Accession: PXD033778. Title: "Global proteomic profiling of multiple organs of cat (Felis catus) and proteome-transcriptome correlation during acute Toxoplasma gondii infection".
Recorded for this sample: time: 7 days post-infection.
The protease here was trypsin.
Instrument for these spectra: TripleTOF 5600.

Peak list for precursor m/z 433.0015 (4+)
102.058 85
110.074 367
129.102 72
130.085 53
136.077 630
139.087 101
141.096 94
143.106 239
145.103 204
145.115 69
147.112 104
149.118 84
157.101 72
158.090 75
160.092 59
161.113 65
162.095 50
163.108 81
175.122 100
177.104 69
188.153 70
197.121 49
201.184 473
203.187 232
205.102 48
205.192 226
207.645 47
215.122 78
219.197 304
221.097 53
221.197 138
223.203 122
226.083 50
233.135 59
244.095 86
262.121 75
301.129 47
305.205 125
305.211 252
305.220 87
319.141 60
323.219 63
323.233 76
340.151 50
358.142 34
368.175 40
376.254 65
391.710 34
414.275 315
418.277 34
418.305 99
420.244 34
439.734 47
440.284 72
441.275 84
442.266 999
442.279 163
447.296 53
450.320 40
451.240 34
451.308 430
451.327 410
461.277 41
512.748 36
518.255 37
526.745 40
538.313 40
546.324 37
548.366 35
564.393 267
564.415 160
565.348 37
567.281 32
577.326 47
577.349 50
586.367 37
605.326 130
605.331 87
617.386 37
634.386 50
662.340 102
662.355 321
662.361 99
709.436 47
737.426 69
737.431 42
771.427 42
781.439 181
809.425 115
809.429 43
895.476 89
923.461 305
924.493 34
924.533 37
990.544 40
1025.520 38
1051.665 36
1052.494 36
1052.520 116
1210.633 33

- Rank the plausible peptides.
  1. (itraq8)-HYGFNEILK(itraq8) | almost certain, 99%

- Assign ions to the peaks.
  451.33 y1, 564.39 y2, 442.27 b1, 605.33 b2, 662.36 b3, 809.43 b4, 923.46 b5, 1052.52 b6, 518.26 b6-NH3++, 414.28 a1, 577.35 a2, 319.14 int. GFN, 110.07 imm H, 136.08 imm Y, 305.21 intact tag

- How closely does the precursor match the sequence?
  Compared with the calculated m/z (433.0028), the error amounts to -3.0 ppm.

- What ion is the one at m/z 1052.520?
  The peak at m/z 1052.520 is assigned to b6, which represents the first 6 residues (HYGFNE), charge 1+.

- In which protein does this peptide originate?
  Rab-GAP TBC domain-containing protein (TBC1D15, A0ABI7WUA8), residues 581 to 589.

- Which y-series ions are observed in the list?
  y1 and y2.